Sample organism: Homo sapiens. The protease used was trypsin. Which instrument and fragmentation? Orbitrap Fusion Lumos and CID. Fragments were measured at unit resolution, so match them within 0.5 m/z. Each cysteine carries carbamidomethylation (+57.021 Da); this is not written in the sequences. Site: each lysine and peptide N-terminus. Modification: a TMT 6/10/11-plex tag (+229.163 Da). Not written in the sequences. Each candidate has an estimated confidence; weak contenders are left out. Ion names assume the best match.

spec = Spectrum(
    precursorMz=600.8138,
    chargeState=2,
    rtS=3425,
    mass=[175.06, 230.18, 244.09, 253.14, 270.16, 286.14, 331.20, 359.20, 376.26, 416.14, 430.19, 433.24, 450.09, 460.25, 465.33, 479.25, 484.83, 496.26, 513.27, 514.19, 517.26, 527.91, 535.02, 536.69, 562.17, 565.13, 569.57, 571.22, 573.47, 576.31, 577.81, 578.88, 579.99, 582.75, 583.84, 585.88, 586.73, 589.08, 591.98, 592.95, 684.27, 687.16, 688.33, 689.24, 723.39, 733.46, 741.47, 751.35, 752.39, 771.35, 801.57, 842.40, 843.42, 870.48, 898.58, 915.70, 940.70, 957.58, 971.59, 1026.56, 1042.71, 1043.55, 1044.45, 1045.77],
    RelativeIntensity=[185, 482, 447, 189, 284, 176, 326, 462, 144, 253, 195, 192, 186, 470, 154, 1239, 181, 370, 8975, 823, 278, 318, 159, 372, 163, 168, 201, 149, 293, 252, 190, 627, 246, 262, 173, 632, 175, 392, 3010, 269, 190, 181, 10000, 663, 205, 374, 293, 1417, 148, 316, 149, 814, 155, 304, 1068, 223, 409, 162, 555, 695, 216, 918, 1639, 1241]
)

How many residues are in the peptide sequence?
Its length is 8 residues.

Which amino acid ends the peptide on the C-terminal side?
R (arginine).

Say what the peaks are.
ion	m/z
y1 +R	175.06
y6	771.35
y7 +A	842.40
b1 +E	359.20
b3 +AS	517.26
b5 +SF	751.35
b6 +F	898.58
b7 +Q	1026.56
b5-18	733.46
a1	331.20
a4	576.31
a5	723.39
a6	870.48
parent-18^2+	591.98
b5 isotope	752.39
y7 isotope	843.42

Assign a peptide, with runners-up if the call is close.
EASSFFQR [very strong]

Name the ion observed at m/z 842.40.
The peak at m/z 842.40 is assigned to y7, which represents the last 7 residues (ASSFFQR), charge 1+.

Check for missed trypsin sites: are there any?
The peptide contains none.